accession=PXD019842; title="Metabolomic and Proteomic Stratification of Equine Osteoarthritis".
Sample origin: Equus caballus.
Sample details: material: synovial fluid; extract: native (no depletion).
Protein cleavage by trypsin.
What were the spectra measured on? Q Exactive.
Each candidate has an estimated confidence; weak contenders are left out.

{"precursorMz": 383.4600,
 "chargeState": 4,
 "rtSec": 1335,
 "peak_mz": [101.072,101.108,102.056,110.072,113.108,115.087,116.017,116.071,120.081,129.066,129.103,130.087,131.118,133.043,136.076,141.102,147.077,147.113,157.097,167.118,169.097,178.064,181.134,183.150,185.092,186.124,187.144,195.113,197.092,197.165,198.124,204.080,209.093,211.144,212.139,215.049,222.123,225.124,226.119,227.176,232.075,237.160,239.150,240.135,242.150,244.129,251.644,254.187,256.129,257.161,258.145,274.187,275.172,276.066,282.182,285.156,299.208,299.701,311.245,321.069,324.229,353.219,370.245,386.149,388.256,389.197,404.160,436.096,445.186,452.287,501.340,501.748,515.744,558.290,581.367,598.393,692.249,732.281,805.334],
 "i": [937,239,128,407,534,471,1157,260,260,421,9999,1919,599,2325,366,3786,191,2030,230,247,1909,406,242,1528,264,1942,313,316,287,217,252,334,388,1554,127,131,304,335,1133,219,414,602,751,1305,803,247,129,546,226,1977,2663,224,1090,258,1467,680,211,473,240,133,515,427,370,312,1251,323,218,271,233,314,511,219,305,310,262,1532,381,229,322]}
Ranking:
1. (cam)-LKAC(cam)C(cam)DKPLLQK (60%)
2. LK(cam)AC(cam)C(cam)DKPLLQK (10%)
Peak annotations (top candidate):
imm. Q	101.072
imm. K	101.108
y1-18	129.103
y1-17	130.087
imm. C(cam)	133.043
b2-18^2	141.102
y1	147.113
y2-18	257.161
y2-17	258.145
y2	275.172
b2-17	282.182
b2	299.208
y5^2	299.701
PLL internal	324.229
b3-17	353.219
b3	370.245
y3	388.256
C(cam)DK internal	404.160
C(cam)C(cam)D internal	436.096
PLLQ internal	452.287
y4	501.340
b8^2	515.744
y5-17	581.367
y5	598.393
b6	805.334